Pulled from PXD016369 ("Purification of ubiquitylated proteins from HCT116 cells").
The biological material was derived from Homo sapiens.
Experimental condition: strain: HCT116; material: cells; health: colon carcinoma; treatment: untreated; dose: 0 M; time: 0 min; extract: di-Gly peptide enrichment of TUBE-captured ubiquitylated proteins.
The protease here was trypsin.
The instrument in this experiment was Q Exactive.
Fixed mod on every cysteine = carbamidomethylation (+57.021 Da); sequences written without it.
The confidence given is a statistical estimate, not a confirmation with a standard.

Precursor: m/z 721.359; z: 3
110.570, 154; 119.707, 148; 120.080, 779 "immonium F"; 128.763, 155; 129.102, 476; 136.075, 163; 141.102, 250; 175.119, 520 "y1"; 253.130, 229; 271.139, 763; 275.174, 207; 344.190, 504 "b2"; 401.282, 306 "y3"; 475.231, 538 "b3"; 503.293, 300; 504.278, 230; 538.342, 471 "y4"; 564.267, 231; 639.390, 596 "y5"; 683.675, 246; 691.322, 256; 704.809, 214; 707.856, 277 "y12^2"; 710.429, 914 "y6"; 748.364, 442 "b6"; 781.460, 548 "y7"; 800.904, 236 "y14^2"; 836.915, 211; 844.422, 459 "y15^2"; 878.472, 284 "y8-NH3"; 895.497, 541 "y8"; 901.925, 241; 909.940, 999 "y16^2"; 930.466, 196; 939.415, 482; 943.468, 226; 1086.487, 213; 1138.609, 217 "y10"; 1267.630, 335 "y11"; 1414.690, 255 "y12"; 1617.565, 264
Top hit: TK[GG]MSSVFEDQNAATHLIR
Conf.: confident, 99%
Modified residues: a diglycine remnant of ubiquitin on K2
Molecular formula: C91H148N28O31S
Theoretical neutral mass: 2161.0586 Da
Explained intensity: 61%
Order taken from the database: T1-K2, S5-V6, D9-Q10